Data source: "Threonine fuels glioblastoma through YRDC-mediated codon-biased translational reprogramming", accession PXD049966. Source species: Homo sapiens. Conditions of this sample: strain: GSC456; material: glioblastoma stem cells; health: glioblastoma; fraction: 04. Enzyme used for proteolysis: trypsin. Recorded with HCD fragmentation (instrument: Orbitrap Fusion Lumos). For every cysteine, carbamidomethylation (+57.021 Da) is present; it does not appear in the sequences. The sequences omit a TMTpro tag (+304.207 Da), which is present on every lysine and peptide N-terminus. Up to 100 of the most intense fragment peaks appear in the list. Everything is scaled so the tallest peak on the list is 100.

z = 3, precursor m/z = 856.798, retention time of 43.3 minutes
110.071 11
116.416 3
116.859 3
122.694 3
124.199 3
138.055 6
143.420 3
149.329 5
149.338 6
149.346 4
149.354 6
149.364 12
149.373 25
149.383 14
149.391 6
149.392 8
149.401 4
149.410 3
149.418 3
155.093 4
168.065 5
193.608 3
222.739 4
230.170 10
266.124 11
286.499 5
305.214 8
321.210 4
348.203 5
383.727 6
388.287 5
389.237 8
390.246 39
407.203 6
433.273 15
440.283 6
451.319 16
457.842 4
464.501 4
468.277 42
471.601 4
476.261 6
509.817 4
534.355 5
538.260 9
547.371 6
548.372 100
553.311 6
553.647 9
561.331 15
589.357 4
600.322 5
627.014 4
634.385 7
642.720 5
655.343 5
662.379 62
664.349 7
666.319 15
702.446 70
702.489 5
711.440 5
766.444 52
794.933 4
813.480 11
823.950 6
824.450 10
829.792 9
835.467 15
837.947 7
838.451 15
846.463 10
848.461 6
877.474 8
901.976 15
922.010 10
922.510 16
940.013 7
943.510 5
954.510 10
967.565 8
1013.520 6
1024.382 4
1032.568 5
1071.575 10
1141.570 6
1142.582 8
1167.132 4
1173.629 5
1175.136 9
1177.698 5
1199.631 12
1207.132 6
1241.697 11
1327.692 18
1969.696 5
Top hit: QQTPPSQQQPLHQPAM(ox)K
Confidence: 99%
Calculated monoisotopic mass: 2567.3775 Da
Share of listed intensity explained: 40%
Bonds covered: 10 of 16
Source protein: Trinucleotide repeat-containing gene 6A protein (TNRC6A, Q8NDV7)
Observed mass: 2567.372 Da
Order not fixed by the main ion series: P4-S6, P10-H12, P14-M16
Assignments: y1 +K at 451.32, y4 +PAM(ox) at 766.44, y4^2+ at 383.73, y8 at 1241.70, b1 +Q at 433.27, b2 +Q at 561.33, b3 +T at 662.38, b6 +PPS at 943.51, b7 +Q at 1071.58, b8 +Q at 1199.63, b9 +Q at 1327.69, b12^2+ +PLH at 837.95, b13^2+ +Q at 901.98, y2-CH4SO at 534.36, y4-CH4SO at 702.45, y5-NH3 at 877.47, y6-CH4SO at 967.57, y8-CH4SO at 1177.70, a3 at 634.39, precursor-CH4SO^3+ at 835.47, int. PLH at 348.20, int. QPLH at 476.26, int. PPSQQ at 538.26, int. PPSQQQ at 666.32, imm(H) at 110.07, intact tag at 305.21